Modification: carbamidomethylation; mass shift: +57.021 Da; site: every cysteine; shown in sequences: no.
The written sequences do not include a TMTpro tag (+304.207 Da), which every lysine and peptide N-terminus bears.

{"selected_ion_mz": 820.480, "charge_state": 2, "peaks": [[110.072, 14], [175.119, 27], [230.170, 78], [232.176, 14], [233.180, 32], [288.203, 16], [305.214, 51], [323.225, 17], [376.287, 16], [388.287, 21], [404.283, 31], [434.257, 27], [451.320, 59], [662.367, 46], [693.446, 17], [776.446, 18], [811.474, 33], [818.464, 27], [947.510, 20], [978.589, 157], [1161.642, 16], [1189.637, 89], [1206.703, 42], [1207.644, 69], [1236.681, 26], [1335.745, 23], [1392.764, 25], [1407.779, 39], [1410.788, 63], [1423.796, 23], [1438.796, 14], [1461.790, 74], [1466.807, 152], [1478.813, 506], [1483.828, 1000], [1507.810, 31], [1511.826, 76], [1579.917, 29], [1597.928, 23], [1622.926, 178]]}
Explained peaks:
- y1 +R, 175.119
- y2 +I, 288.203
- y10, 1236.681
- b1 +V, 404.283
- b9-NH3, 1335.745
- a1, 376.287
- prec-H2O++, 811.474
- immonium H, 110.072
- whole tag, 305.214
Likeliest peptide: VLNQQLTNHIR (confidence 0.60) or EIDRELEK (confidence 0.10)

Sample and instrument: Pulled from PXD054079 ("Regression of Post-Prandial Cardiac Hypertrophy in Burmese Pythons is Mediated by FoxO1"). Sample species: Python bivittatus. Sample conditions: material: heart ventricle tissue; mixed: pooled feeding timepoints (TMT multiplex). Digested with trypsin. MS instrument: Q Exactive HF-X. Note that fragments of known charge are reported as if singly charged.